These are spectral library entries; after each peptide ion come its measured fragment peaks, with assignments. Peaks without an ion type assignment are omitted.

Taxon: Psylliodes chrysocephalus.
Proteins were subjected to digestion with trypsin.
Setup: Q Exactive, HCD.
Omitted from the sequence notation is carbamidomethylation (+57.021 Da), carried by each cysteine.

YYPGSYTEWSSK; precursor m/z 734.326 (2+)
<pre>
129.10(0.10) "y1-H2O"
136.08(0.73) "immonium Y"
147.11(0.07) "y1"
155.08(0.11) "int. PG"
234.14(0.05) "y2"
242.11(0.06) "int. PGS"
299.14(0.62) "a2"
321.18(0.07) "y3"
327.13(0.09) "b2"
507.26(0.09) "y4"
562.26(0.18) "y10-H2O(2+)"
571.26(1.00) "y10(2+)"
636.30(0.06) "y5"
737.35(0.10) "y6"
900.41(0.06) "y7"
987.44(0.13) "y8"
1044.46(0.25) "y9"
1141.52(0.50) "y10"
</pre>
Posterior probability: 0.99

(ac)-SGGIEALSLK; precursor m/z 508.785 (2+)
<pre>
86.10(1.00) "immonium L/I"
102.06(0.13) "a1"
129.10(0.26) "y1-H2O"
130.05(0.16) "b1"
130.09(0.10) "y1-NH3"
147.11(0.34) "y1"
169.06(0.36) "b2-H2O"
173.13(0.09) "int. LS-CO"
187.07(0.17) "b2"
201.12(0.86) "int. LS"
226.08(0.10) "b3-H2O"
228.13(0.08) "int. GGI"
244.09(0.79) "b3"
260.20(0.14) "y2"
329.18(0.17) "a4"
347.23(0.32) "y3"
357.18(0.15) "b4"
460.31(0.14) "y4"
531.35(0.32) "y5"
642.38(0.13) "y6-H2O"
660.39(0.92) "y6"
773.48(0.12) "y7"
887.52(0.10) "y9"
</pre>
Posterior probability: 0.99

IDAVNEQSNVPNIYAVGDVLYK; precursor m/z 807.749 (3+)
<pre>
184.11(0.14) "int. PN-CO"
212.10(1.00) "int. PN"
229.12(0.20) "b2"
300.16(0.43) "b3"
310.18(0.28) "y2"
325.19(0.49) "int. PNI"
423.26(0.19) "y3"
522.33(0.22) "y4"
676.37(0.37) "y12(2+)"
694.38(0.76) "y6"
770.36(0.18) "b7"
793.44(0.58) "y7"
864.48(0.86) "y8"
971.44(0.18) "b9"
1027.55(0.98) "y9"
1053.49(0.21) "b10-NH3"
1070.51(0.65) "b10"
1140.64(0.23) "y10"
1351.73(0.54) "y12"
</pre>
Posterior probability: 0.99

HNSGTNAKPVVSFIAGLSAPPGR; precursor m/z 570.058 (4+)
<pre>
169.13(0.10) "int. PV-CO"
175.12(0.04) "y1"
197.13(0.13) "int. PV"
201.12(0.05) "int. LS"
213.63(0.18) "y4(2+)"
235.11(0.04) "int. SF"
240.13(0.08) "int. GLS-H2O"
252.11(0.09) "b2"
258.15(0.05) "int. GLS"
296.20(0.12) "int. PVV"
312.17(0.04) "y3-NH3"
329.19(0.13) "y3"
409.22(0.12) "y4-NH3"
426.25(1.00) "y4"
484.92(0.04) "b14(3+)"
497.28(0.35) "y5"
503.76(0.04) "b10(2+)"
553.29(0.04) "b11(2+)"
584.32(0.78) "y6"
587.80(0.16) "b12-H2O(2+)"
596.81(0.12) "b12(2+)"
611.25(0.04) "b6"
661.34(0.11) "b13-H2O(2+)"
670.34(0.54) "b13(2+)"
682.29(0.17) "b7"
697.40(0.07) "y7"
726.88(0.13) "b14(2+)"
754.42(0.29) "y8"
762.40(0.04) "b15(2+)"
790.91(0.14) "b16(2+)"
810.38(0.07) "b8"
825.46(0.14) "y9"
</pre>
Posterior probability: 0.99